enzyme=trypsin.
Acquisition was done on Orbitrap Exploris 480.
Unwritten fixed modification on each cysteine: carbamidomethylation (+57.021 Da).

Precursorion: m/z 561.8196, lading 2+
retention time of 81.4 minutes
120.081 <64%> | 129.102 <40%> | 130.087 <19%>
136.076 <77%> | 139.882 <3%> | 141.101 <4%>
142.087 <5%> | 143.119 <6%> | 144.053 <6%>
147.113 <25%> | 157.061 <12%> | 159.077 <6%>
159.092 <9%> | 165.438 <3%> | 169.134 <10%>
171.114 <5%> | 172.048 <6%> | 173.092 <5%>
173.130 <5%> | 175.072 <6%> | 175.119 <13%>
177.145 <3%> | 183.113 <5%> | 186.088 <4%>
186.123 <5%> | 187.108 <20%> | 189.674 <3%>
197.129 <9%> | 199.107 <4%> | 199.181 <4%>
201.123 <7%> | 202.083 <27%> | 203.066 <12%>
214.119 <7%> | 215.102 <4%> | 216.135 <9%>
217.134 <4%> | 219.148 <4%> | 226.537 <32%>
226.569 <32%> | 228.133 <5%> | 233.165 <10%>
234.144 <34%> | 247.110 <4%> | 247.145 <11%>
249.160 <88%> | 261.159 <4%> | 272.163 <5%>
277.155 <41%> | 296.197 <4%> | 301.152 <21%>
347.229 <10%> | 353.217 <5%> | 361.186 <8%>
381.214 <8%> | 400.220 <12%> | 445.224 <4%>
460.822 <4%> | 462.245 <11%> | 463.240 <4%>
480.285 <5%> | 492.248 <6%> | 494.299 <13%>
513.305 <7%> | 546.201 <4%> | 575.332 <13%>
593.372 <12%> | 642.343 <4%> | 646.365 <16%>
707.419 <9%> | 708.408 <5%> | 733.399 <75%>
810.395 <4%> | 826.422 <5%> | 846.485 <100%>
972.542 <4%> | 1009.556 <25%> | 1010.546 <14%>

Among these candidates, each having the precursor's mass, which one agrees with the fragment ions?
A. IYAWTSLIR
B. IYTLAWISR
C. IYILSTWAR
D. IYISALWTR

IYISALWTR, candidate D. How many b and y ions does each candidate match? 4 for A, 4 for B, 5 for C and 8 for D.

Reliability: 99%
Annotation: 175.119: y1 | 462.245: y3 | 575.332: y4 | 646.365: y5 | 733.399: y6 | 846.485: y7 | 1009.556: y8 | 277.155: b2 | 445.224: y3-NH3 | 249.160: a2 | 159.077: internal-SA | 173.130: internal-IS-CO | 183.113: internal-IS-H2O | 201.123: internal-IS | 272.163: internal-ISA | 136.076: imm. Y | 159.092: imm. W